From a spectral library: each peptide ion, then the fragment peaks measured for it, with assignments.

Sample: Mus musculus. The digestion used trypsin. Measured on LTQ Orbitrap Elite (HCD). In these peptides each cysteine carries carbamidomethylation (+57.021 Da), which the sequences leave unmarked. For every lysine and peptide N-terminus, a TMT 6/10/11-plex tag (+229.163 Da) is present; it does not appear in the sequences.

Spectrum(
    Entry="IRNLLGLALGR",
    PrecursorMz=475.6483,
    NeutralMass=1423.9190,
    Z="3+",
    mass_to_charge=[100.050,103.039,112.076,112.087,113.071,115.087,116.070,143.119,157.134,158.093,160.143,171.113,172.108,173.092,175.119,176.161,185.129,188.159,215.114,228.135,230.171,232.140,242.150,248.182,250.182,254.128,255.170,277.680,284.197,293.206,307.203,311.711,315.260,328.198,343.255,345.226,349.248,349.747,355.237,363.253,363.747,374.241,376.276,399.238,406.288,416.262,419.309,420.287,434.801,448.301,448.799,454.335,457.335,482.327,491.344,504.846,505.342,526.863,529.349,530.343,540.364,540.859,541.842,568.374,576.316,586.368,596.373,626.893,633.905,634.405,664.421,681.458,699.452,709.457,738.466,812.536,852.556,868.586,879.561,896.582,909.552,926.578,981.677,1009.672,1065.658,1081.706],
    relInt=[78,32,35,226,56,137,131,133,126,253,34,209,68,81,556,39,106,50,286,49,1000,123,262,337,222,39,54,73,71,214,164,92,75,176,137,154,45,214,68,58,81,41,152,84,139,481,136,58,70,65,351,46,96,250,276,66,382,83,125,63,61,221,89,150,46,994,647,62,228,246,48,211,328,240,61,131,54,51,121,163,74,166,69,65,85,47],
    ann=["","","","imm(R-NH3)","","","","int. LG-CO","int. LA-CO","y1-NH3","","int. LG","","","y1","","int. LA","","y2-NH3","int. NL","tag ion","y2","int. GLA","","b2++","","","","int. LLG","","b3++","","a1","y3-NH3","b1","y3","","","int. LGLA","","b4++","","","y4-NH3","","y4","","b5++","","","b6++","","","b2-NH3","","","b7++","","y5","","","b8++","y10++","","","y6","b3-NH3","","","","","","y7","b4-NH3","","y8","","","b6-NH3","b6","y9-NH3","y9","a7","b7","y10-NH3",""]
)
Match confidence: secure